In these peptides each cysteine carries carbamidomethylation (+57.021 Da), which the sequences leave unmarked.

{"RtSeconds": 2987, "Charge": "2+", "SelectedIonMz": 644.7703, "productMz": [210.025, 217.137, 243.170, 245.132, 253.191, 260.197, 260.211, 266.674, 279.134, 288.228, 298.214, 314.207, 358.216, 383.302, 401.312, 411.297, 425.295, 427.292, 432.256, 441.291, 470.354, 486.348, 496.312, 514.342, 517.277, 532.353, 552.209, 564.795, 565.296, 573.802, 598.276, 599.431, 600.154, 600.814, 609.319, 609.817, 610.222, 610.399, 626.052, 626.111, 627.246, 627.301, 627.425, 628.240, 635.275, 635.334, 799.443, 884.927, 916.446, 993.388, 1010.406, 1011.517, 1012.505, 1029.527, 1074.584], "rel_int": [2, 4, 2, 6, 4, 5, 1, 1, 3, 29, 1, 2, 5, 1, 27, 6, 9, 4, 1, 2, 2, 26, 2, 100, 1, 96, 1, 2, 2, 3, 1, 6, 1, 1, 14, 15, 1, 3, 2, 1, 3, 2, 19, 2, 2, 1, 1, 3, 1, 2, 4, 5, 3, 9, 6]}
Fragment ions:
1010.41 b9
279.13 y2
993.39 b9-NH3
552.21 b5
Matches:
1. DMSFANCALPY - long shot, 30%

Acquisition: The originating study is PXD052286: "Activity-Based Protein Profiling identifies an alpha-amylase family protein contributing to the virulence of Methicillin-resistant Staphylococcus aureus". The sample is from Staphylococcus aureus. Sample details: strain: USA300 JE2; material: cells; medium: tryptic soy agar with 100 mM MgCl2; time: 24 h growth; extract: streptavidin enrichment of probe-labelled proteins. The protease used was trypsin. Acquisition: CID on LTQ Orbitrap.